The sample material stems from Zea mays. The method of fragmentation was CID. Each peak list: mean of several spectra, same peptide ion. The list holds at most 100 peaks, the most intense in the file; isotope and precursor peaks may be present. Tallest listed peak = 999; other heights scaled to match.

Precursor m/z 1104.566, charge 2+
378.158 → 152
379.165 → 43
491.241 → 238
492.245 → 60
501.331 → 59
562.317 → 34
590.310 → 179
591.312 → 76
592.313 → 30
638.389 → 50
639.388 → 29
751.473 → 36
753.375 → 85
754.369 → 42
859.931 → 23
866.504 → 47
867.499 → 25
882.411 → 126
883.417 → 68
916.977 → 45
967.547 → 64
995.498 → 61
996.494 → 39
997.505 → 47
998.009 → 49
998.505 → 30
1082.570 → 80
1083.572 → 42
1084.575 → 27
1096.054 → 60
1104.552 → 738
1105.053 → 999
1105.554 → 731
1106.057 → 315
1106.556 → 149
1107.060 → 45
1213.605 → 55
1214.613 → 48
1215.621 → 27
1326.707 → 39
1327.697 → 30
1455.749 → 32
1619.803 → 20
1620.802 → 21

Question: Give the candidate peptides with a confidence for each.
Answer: DVYLVYELMDTDLHQIIK [very strong]

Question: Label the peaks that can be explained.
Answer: 378.158 [b3+] | 379.165 [b3+ iso1] | 491.241 [b4+] | 492.245 [b4+ iso1] | 501.331 [y4+] | 562.317 [a5+] | 590.310 [b5+] | 591.312 [b5+ iso1] | 592.313 [b5+ iso2] | 638.389 [y5+] | 639.388 [y5+ iso1] | 751.473 [y6+] | 753.375 [b6+] | 754.369 [b6+ iso1] | 866.504 [y7+] | 867.499 [y7+ iso1] | 882.411 [b7+] | 883.417 [b7+ iso1] | 967.547 [y8+] | 995.498 [b8+] | 996.494 [b8+ iso1] | 997.505 [y16++] | 998.009 [y16++ iso1] | 998.505 [y16++ iso2] | 1082.570 [y9+] | 1083.572 [y9+ iso1] | 1084.575 [y9+ iso2] | 1096.054 [p-NH3++] | 1104.552 [p++] | 1105.053 [p++ iso1] | 1105.554 [p++ iso2] | 1106.057 [p++ iso3] | 1213.605 [y10+] | 1214.613 [y10+ iso1] | 1215.621 [y10+ iso2] | 1326.707 [y11+] | 1327.697 [y11+ iso1] | 1455.749 [y12+]

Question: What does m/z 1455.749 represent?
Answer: The ion y12+ gives the peak at m/z 1455.749; it corresponds to the last 12 residues (ELMDTDLHQIIK), charge 1+.

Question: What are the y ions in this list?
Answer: y4, y5, y6, y7, y8, y9, y10, y11, y12 and y16.

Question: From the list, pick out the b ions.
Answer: b3, b4, b5, b6, b7 and b8.